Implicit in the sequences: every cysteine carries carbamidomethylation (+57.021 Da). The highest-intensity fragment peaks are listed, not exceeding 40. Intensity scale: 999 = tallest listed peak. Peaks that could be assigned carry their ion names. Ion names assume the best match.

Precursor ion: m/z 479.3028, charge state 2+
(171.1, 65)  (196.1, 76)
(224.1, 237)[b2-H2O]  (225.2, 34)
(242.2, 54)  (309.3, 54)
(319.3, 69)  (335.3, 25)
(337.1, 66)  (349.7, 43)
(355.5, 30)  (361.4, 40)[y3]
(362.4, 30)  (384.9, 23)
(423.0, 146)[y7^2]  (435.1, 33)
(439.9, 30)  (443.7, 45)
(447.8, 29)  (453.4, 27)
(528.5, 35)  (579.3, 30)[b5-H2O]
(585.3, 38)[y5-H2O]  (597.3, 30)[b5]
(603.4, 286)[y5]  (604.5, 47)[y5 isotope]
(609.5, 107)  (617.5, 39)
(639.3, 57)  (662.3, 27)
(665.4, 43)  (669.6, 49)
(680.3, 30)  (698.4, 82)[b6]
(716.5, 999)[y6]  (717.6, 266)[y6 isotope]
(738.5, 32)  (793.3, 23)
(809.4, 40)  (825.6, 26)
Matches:
* (ac)-AKLEITLK, 0.85
* AK(ac)LEITLK, 0.15
The site of the modification is ambiguous.
Elemental formula: C44H80N10O13
Theoretical neutral mass: 956.5906 Da
Precursor mass error: +0.4 ppm
Intensity explained: 64%
Bond coverage: 5 of 7
Protein: Large ribosomal subunit protein uL30 (rpmD, P19947)
Location: 2-9
Order taken from the database: E4-I5, L7-K8

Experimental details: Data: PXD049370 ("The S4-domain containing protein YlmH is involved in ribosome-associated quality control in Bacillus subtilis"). The biological source of the sample is Bacillus subtilis subsp. subtilis str. 168. Sample conditions: strain: 168; material: cells; medium: LB; extract: anti-FLAG affinity pull-down, in-gel tryptic digest. The digest was prepared with trypsin. MS used: Q Exactive Plus. Low-resolution MS/MS; allow 0.5 m/z on fragment masses.